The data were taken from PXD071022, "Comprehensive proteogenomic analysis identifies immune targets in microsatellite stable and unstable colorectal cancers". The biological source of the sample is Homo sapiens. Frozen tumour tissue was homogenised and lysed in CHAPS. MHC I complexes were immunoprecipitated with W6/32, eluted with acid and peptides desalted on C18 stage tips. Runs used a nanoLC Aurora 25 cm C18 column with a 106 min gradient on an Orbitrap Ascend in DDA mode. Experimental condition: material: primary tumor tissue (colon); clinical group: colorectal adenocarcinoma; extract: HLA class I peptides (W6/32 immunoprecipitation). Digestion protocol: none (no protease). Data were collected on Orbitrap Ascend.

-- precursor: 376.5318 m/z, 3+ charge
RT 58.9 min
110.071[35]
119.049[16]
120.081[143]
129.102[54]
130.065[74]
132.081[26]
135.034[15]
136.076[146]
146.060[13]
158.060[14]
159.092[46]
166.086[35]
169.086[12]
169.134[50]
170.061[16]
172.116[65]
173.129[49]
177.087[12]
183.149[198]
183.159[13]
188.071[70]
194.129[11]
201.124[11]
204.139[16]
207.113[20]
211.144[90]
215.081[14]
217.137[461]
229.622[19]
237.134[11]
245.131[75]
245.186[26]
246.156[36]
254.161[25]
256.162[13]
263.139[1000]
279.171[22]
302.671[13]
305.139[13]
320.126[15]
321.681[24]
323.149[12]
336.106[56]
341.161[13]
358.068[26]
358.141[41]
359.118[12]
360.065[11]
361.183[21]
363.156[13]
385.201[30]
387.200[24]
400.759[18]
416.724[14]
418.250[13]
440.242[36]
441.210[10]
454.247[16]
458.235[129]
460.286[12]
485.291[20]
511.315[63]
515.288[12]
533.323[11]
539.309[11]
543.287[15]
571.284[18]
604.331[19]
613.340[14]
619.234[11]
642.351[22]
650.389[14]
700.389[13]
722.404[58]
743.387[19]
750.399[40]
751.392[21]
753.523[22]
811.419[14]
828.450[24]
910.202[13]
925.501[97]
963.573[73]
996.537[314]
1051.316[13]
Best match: MPRWVPDRA
Reliability: 90%
Modifications: none; Chemical formula: C50H78N16O12S; Bonds covered: 6 of 8; Source protein: Adenylate cyclase type 6 (ADCY6, O43306); Location: 581-589; Organism: Homo sapiens; Measured neutral mass: 1126.574 Da
Labelled peaks: [(159.092, "imm(W)"), (229.622, "y(4)²⁺"), (246.156, "y(2)"), (361.183, "y(3)"), (385.201, "b(3)"), (441.210, "y(4)-NH3"), (458.235, "y(4)"), (543.287, "a(4)"), (571.284, "b(4)"), (743.387, "y(6)"), (996.537, "y(8)")]